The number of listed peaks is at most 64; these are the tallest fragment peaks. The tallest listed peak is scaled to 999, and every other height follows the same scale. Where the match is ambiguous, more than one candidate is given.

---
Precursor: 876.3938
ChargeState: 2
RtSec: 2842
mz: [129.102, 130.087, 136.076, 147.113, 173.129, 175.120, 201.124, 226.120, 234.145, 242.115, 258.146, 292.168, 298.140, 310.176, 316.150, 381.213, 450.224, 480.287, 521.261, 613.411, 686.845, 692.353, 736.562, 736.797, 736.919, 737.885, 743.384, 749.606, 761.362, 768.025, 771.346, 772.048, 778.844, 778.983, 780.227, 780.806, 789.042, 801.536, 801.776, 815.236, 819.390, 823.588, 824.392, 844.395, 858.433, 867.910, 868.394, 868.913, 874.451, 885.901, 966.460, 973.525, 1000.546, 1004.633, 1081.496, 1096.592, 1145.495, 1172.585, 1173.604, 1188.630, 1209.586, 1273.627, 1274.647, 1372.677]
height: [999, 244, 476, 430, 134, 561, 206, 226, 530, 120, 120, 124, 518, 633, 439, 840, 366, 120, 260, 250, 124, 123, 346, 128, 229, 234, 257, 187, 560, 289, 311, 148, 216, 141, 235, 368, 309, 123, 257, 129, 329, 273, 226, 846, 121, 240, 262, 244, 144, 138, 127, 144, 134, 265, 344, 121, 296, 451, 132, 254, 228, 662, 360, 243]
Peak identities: 147.113: y1, 234.145: y2, 450.224: y4, 521.261: y5, 1145.495: y10, 316.150: b3, 129.102: y1-H2O, 130.087: y1-NH3, 966.460: y9-CH4SO, 1209.586: y11-CH4SO, 298.140: b3-H2O, 844.395: precursor-CH4SO++, 136.076: immonium Y
Interpretation: DSLYKDAM[Oxidation]QYASESK
Assignment confidence: 90%
Modified residues: oxidation on M8
Chemical formula: C74H114N18O29S
Calculated monoisotopic mass: 1750.7720 Da
Mass error: +0.6 ppm
Share of listed intensity explained: 30%
Bond coverage: 6 of 14

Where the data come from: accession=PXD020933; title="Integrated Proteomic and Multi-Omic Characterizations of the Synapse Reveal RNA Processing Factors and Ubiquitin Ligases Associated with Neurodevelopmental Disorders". The study's record names Homo sapiens and Mus musculus. Sample details: strain: hiPSC-derived induced neurons; material: induced neurons; time: 3 weeks; extract: postsynaptic density fraction. Enzymatic digestion was performed using trypsin. Fragment spectra were generated by HCD and measured on Q Exactive.